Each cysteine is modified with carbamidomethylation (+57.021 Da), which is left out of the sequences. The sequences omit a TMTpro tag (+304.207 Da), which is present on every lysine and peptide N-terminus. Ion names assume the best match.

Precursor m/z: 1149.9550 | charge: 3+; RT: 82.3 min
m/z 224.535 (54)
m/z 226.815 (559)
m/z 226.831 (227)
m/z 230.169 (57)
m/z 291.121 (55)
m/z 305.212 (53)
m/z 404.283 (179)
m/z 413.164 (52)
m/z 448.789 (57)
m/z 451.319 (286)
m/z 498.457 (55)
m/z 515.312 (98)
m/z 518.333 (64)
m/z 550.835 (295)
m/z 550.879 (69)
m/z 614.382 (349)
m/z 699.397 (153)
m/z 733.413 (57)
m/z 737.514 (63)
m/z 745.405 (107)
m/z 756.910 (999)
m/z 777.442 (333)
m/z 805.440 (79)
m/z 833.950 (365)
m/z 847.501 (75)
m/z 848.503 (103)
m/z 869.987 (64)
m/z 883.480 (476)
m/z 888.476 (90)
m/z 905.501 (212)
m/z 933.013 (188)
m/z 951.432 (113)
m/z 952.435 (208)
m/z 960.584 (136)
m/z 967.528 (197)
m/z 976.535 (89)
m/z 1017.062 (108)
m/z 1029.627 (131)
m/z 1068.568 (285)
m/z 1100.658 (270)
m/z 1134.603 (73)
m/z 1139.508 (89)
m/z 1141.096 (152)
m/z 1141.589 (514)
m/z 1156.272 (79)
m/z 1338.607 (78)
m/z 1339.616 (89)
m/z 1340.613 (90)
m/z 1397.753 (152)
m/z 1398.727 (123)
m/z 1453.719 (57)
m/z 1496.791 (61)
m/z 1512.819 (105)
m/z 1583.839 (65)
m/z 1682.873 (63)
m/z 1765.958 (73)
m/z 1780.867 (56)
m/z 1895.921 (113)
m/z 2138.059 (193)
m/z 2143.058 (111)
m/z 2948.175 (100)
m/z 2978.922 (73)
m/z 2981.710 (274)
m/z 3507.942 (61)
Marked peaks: 305.212 [cleaved tag] | 413.164 [int. PAED] | 451.319 [y1] | 515.312 [b3²⁺] | 550.835 [b4²⁺] | 614.382 [y2] | 699.397 [b7²⁺] | 737.514 [b1] | 756.910 [b8²⁺] | 777.442 [y3] | 805.440 [b9²⁺] | 833.950 [b10²⁺] | 883.480 [b11²⁺] | 888.476 [y4-NH3] | 905.501 [y4] | 933.013 [b12²⁺] | 967.528 [b13-H2O²⁺] | 976.535 [b13²⁺] | 1017.062 [b14-H2O²⁺] | 1029.627 [b3] | 1068.568 [y5] | 1100.658 [b4] | 1496.791 [y9] | 1512.819 [b8] | 1583.839 [y10] | 1682.873 [y11] | 1765.958 [b11]
Proposed peptides:
1) KEYAPAEDPGVVSVSEIYQYYK, firm
Chemical formula: C141[13C]21H246N28[15N]6O47; Monoisotopic mass: 3446.8431 Da; Precursor mass error: +0.0 ppm; Explained intensity: 54%; Bond coverage: 15 of 21; Residues the ladder does not order: E2-Y3, P5-E7, V14-I17

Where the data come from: Protease for the digest: trypsin. MS used: Orbitrap Fusion Lumos.